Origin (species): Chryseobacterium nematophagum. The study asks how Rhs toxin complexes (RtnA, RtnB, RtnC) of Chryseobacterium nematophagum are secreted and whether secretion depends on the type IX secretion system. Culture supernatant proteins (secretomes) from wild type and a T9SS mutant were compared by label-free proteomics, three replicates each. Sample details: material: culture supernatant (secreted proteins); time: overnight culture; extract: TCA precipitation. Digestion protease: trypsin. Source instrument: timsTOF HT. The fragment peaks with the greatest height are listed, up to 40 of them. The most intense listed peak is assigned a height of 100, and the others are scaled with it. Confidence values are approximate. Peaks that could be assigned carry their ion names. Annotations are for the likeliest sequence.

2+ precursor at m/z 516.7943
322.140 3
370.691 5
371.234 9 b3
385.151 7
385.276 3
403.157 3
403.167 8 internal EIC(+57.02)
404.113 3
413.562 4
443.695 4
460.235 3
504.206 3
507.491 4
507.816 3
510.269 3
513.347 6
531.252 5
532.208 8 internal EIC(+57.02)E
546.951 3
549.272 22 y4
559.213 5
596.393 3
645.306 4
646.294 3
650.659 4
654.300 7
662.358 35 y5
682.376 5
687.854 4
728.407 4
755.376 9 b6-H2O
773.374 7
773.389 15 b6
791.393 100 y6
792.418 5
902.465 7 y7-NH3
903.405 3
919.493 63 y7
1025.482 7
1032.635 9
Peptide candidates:
1. LKEIC(+57.02)ELK, very high
Mods: carbamidomethylation on C5 | Error: +5.3 ppm | Share of listed intensity explained: 68% | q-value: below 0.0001